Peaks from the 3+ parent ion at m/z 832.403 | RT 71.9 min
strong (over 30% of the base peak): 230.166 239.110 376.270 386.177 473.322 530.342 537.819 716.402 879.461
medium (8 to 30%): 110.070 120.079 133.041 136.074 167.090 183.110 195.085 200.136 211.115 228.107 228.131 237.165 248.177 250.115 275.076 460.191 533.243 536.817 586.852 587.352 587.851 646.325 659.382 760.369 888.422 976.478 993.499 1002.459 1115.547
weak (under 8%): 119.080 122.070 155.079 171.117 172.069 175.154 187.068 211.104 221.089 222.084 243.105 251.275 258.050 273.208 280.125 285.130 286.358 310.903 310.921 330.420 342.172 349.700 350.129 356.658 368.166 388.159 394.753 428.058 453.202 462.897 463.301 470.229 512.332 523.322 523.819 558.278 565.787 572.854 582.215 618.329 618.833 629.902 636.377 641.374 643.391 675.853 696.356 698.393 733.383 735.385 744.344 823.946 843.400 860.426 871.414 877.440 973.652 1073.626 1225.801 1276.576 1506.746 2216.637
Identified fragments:
y1 +K[+229.1629]	376.270
y2 +P	473.322
y2(2+)	237.165
y3 +G	530.342
y4 +E	659.382
y5 +G	716.402
y6 +Y	879.461
y7 +N	993.499
b2 +TH	239.110
b3 +F	386.177
b4 +F	533.243
b5 +L	646.325
b6 +N	760.369
b8 +AG	888.422
b9 +N	1002.459
b10 +L	1115.547
b10(2+)	558.278
y3-18	512.332
y4-18	641.374
y5-18	698.393
y5-18(2+)	349.700
y7-17	976.478
b3-18	368.166
a2	211.115
a5	618.329
a8	860.426
int GP	155.079
int GN	172.069
int GE	187.068
int LN-28	200.136
int YG	221.089
int LN	228.131
int NAG	243.105
int C[+57.0215]N	275.076
int HF	285.130
int NLN	342.172
int YGE	350.129
int NLC[+57.0215]	388.159
imm. H	110.070
imm. F	120.079
imm. C(cam)	133.041
imm. Y	136.074
tag ion	230.166
Top hit: THFFLNAGNLC[+57.0215]NLNYGEGPK[+229.1629] (firm)
Molecular formula: C109[13C]4H168N29[15N]O32S; Monoisotopic mass: 2494.2266 Da; Explained intensity: 69%; Protein: Sorting and assembly machinery component 50 homolog (Samm50, Q8BGH2); Protein positions: 393-412; Measured neutral mass: 2494.187 Da; Order not shown by the fragments: T1-H2, A7-G8, C11-L13

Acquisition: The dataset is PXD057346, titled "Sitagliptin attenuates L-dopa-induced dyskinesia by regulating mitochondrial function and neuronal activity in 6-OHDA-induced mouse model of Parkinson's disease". Species: Mus musculus. Sample conditions: run type: fraction series; material: striatum; mixed conditions: vehicle + L-dopa and sitagliptin + L-dopa; fraction: fraction 05. Protease used: trypsin. Spectra were acquired by HCD fragmentation; the instrument was Orbitrap Exploris 240.